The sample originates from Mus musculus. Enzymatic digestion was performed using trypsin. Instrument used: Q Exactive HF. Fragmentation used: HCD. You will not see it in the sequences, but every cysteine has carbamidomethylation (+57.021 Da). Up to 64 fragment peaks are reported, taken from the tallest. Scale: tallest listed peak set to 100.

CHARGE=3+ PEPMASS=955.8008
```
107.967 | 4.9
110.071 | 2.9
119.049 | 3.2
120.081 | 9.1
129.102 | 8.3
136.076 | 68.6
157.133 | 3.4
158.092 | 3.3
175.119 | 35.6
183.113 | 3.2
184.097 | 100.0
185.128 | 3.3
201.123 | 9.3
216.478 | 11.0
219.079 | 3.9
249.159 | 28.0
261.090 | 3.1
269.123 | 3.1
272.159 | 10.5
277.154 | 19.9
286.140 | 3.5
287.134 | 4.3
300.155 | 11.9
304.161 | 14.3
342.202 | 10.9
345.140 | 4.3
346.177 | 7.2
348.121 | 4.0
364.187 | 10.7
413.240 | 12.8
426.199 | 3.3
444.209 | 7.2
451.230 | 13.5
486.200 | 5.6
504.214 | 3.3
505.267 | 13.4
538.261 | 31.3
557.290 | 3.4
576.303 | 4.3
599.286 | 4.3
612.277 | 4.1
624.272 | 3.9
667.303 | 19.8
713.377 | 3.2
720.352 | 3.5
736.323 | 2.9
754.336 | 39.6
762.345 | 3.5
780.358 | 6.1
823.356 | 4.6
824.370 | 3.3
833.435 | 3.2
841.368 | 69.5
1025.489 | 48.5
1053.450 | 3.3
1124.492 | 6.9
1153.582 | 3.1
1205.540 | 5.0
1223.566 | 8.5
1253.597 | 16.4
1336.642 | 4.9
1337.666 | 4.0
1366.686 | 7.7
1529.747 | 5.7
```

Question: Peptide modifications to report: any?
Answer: Yes. Modification(s): succinylation on K16.

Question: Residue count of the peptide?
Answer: Length: 25 residues.

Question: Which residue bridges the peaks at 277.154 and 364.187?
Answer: For a gap of 87.033, the match is serine (S), with residue mass 87.032.

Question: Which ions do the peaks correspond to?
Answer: 175.119 -> y1 | 304.161 -> y2 | 451.230 -> y3 | 538.261 -> y4 | 667.303 -> y5 | 754.336 -> y6 | 841.368 -> y7 | 1025.489 -> y9 | 1253.597 -> y10 | 1366.686 -> y11 | 1529.747 -> y12 | 277.154 -> b2 | 364.187 -> b3 | 624.272 -> b5 | 780.358 -> b7 | 1053.450 -> b10 | 1124.492 -> b11 | 1223.566 -> b12 | 1336.642 -> b13 | 158.092 -> y1-NH3 | 287.134 -> y2-NH3 | 736.323 -> y6-H2O | 823.356 -> y7-H2O | 346.177 -> b3-H2O | 762.345 -> b7-H2O | 1205.540 -> b12-H2O | 249.159 -> a2 | 157.133 -> internal-AL-CO | 183.113 -> internal-LS-H2O | 185.128 -> internal-AL | 201.123 -> internal-LS | 219.079 -> internal-SM | 261.090 -> internal-ME | 272.159 -> internal-ALS | 286.140 -> internal-EGV | 300.155 -> internal-K[Succinyl]A | 342.202 -> internal-LK[Succinyl] | 345.140 -> internal-GTDA | 348.121 -> internal-SME | 413.240 -> internal-LK[Succinyl]A | 505.267 -> internal-YLK[Succinyl] | 576.303 -> internal-YLK[Succinyl]A | 120.081 -> Imm-F | 136.076 -> Imm-Y

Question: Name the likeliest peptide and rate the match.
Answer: LYSMEGVGTDAVIYLK[Succinyl]ALSSESFER - confident

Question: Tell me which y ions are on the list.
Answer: y1, y2, y3, y4, y5, y6, y7, y9, y10, y11 and y12.